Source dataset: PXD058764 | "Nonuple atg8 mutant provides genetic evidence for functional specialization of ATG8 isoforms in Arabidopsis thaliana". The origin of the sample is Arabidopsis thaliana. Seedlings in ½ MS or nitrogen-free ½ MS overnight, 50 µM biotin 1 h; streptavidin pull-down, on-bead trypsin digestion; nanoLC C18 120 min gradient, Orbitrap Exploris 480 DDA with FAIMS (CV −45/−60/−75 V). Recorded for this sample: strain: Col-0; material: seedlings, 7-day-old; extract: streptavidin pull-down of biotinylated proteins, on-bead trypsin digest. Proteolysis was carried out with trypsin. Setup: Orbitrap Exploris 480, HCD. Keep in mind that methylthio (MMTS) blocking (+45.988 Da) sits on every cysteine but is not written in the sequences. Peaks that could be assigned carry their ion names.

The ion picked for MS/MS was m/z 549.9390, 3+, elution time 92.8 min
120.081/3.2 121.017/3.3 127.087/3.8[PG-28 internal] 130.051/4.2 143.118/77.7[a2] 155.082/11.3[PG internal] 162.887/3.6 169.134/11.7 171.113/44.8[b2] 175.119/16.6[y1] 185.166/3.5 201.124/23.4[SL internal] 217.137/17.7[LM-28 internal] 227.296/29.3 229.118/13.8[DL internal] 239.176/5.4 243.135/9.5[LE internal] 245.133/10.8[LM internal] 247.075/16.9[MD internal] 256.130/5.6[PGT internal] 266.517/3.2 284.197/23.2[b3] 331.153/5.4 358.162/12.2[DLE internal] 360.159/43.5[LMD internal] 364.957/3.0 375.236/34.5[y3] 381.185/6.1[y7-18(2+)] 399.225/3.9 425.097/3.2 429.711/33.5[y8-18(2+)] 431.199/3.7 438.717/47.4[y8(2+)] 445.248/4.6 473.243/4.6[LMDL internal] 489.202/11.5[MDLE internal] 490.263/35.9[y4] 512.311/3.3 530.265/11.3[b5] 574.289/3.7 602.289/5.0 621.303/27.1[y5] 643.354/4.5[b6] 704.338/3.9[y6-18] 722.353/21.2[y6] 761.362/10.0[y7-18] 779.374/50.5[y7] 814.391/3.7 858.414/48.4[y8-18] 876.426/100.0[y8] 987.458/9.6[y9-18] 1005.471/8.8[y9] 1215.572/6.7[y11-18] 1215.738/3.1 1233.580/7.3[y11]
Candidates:
  AVLMDLEPGTMDSLR	low, 50%
  AVLMDLEPGTMDSIR	low, 50%
These differ only by I and L, which have the same mass.